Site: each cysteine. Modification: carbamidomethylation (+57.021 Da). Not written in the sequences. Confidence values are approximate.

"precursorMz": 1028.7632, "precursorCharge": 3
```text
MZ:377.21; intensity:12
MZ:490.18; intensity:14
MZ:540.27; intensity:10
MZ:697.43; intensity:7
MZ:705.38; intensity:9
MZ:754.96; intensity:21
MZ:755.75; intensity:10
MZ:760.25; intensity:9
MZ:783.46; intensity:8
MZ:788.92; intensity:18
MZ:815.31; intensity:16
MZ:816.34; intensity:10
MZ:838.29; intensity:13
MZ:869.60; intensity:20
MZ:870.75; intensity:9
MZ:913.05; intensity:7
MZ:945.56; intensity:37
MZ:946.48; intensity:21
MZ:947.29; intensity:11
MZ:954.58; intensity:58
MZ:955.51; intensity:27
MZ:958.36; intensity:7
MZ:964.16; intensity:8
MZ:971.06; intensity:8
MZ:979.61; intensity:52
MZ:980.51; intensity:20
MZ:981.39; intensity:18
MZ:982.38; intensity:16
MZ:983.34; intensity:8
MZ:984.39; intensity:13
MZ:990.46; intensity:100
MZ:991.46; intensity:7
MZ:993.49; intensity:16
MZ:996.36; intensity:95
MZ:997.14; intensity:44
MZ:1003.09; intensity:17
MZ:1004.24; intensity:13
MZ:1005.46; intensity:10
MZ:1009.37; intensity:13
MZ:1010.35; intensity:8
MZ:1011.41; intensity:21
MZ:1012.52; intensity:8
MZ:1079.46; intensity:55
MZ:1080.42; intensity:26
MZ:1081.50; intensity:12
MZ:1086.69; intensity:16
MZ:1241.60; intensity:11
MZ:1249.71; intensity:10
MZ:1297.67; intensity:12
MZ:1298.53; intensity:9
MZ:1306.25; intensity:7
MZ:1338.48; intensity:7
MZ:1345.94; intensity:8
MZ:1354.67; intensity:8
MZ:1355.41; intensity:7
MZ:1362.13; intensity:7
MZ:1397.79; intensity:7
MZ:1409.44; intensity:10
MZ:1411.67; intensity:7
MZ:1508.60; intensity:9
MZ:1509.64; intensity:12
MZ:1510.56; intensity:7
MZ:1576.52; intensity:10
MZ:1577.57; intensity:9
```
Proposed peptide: DMPHPLAGSSSEEAVGGDST[Phospho]PS[Phospho]PDLLMAR
Estimated confidence: 60%
Other possibilities: DMPHPLAGSSSEEAVGGDS[Phospho]TPS[Phospho]PDLLMAR (prob. 40%)
Too few site-determining ions to place the modification firmly.
From protein: Sorting nexin-30 (Snx30, Q8CE50)
Organism: Mus musculus
Measured neutral mass: 3083.268 Da
Identified fragments for the leading candidate: y(3)+ 377.21, y(4)+ 490.18, y(9)++ 540.27, b(14)++ 705.38, b(15)++ 754.96, y(13)++ 760.25, b(16)++ 783.46, y(14)++ 788.92, y(7)+ 815.31, y(7)+ 13C 816.34, y(15)++ 838.29, b(18)++ 869.60, b(19)++ 913.05, b(20)-H3PO4++ 954.58, y(8)+ 982.38, y(8)+ 13C 983.34, y(28)+++ 990.46, b(10)+ 993.49, prec-H3PO4+++ 996.36, y(18)++ or b(21)-H3PO4++ 1003.09, y(9)+ 1079.46, b(22)-H3PO4++ 1086.69, b(24)++ 1241.60, b(13)+ 1338.48, b(26)++ 1354.67, y(26)-H2O++ 1362.13, b(14)+ 1409.44, b(15)+ 1508.60, y(14)+ 1576.52, y(14)+ 13C 1577.57

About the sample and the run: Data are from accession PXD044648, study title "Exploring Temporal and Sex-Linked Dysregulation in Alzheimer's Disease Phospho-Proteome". The material is from Mus musculus. Hippocampus lysed in 2% SDS with protease/phosphatase inhibitors, FASP digestion with LysC/trypsin, C18 desalting, TiO2 phosphopeptide enrichment; 300 ng injected, randomized; NanoAcquity UPLC with Orbitrap Elite LC-MS/MS. The sample: material: hippocampus; time: 9 months of age; extract: TiO2-enriched phosphopeptides. Proteins were digested with trypsin. MS instrument: LTQ Orbitrap Elite | fragmentation: CID. Fragment tolerance: 0.5 m/z.